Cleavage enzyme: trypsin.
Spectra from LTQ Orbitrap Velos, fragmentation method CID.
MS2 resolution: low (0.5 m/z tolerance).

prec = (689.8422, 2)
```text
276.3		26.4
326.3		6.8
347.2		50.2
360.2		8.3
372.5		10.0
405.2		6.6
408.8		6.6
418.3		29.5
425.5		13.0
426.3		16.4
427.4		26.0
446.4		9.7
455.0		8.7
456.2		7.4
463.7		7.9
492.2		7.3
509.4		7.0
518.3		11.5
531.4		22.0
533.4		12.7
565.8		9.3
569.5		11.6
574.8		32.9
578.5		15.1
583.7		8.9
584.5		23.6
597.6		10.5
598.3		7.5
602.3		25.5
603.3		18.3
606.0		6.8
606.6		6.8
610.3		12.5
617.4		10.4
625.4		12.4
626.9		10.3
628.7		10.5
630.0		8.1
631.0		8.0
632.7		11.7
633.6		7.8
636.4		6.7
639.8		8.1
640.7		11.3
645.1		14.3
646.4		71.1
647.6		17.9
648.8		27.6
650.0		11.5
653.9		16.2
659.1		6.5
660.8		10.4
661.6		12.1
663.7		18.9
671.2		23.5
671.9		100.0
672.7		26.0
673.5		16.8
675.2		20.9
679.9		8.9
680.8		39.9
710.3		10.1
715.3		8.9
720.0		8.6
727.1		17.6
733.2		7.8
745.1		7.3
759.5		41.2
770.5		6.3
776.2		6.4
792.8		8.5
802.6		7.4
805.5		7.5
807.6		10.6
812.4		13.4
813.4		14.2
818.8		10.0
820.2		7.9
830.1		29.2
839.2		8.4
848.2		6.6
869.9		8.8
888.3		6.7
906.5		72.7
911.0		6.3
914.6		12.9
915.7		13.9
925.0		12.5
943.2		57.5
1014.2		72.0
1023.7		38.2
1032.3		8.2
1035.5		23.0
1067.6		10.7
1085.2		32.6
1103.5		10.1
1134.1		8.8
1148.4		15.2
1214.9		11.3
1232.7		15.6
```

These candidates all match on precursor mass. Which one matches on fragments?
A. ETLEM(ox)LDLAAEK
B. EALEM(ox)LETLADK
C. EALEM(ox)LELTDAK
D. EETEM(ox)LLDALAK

Candidate A: ETLEM(ox)LDLAAEK. How many b and y ions does each candidate match? 17 for A, 4 for B, 3 for C and 6 for D.

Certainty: 99%
Labelled peaks: 276.3 = y2 | 326.3 = b3-H2O | 347.2 = y3 | 418.3 = y4 | 509.4 = y9-H2O 2+ | 518.3 = y9 2+ | 531.4 = y5 | 574.8 = y10 2+ | 602.3 = b5-H2O | 625.4 = y11 2+ | 646.4 = y6 | 647.6 = y6 isotope | 680.8 = prec-H2O 2+ | 715.3 = b6-H2O | 759.5 = y7 | 906.5 = y8 | 1035.5 = y9 | 1232.7 = b11 or y11-NH3